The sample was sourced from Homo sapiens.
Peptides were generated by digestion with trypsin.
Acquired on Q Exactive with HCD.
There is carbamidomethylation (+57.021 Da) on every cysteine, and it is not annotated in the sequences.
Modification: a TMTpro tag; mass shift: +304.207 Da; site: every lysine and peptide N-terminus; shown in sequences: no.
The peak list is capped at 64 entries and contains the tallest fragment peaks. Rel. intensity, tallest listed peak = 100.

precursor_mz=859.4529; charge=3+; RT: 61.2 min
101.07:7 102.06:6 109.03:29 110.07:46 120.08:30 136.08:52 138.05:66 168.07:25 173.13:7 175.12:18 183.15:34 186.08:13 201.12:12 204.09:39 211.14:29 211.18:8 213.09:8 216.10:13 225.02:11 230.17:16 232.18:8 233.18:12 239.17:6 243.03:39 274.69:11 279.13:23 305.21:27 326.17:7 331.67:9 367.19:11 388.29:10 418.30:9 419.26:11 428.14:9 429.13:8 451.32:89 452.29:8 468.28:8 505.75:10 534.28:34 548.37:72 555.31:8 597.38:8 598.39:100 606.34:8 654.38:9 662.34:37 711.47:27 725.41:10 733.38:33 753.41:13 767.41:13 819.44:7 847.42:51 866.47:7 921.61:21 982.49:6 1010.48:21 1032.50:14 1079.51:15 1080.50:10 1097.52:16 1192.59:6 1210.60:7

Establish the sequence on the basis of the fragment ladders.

The neutral mass calculated from the precursor m/z 859.4529 and charge 3+ is 2575.337 Da.

Reading from the C-terminal end, the y series starts at water plus a proton (19.018):
y1 451.32: +432.30 = K(+304.21)
y2 598.39: +147.07 = F
y3 711.47: +113.08 = L/I
y5 921.61: +210.14 = a gap that could be L/I + P
Last y ion to whole peptide (MH+): 1654.73 = a gap (residues unknown)

Reading the b ions from the N-terminus, with a proton (1.007) as the start:
b1 419.26: +418.25 = N with the terminal +304.21
b2 534.28: +115.02 = D
b3 662.34: +128.06 = Q
b4 733.38: +71.04 = A
b5 847.42: +114.04 = N
b6 1010.48: +163.06 = Y
b7 1097.52: +87.04 = S
b8 1210.60: +113.08 = L/I

The complement of y 921.61 lies 445.14 from b 1210.60: a gap (residues unknown)

So far the sequence reads NDQANYSL[445.14 Da][210.14 Da]LFK, with masses in place of the unread parts. L = Leu or Ile.

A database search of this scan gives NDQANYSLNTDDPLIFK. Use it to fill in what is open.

- NTDD: calculated 445.144, observed 445.14
- PL: calculated 210.137, observed 210.14
Total: 2575.342 Da calculated, 2575.337 Da from the precursor.

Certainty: secure, 99%
Peak assignments:
* 101.07 = Imm-Q
* 120.08 = Imm-F
* 136.08 = Imm-Y
* 173.13 = int(SL-CO)
* 183.15 = int(PL-CO)
* 201.12 = int(SL)
* 211.14 = int(PL)
* 213.09 = int(DP)
* 216.10 = int(NT)
* 305.21 = whole tag
* 326.17 = int(DPL)
* 419.26 = b1
* 451.32 = y1
* 534.28 = b2
* 598.39 = y2
* 662.34 = b3
* 711.47 = y3
* 733.38 = b4
* 847.42 = b5
* 921.61 = y5
* 982.49 = a6
* 1010.48 = b6
* 1079.51 = b7-H2O
* 1080.50 = b7-NH3
* 1097.52 = b7
* 1192.59 = b8-H2O
* 1210.60 = b8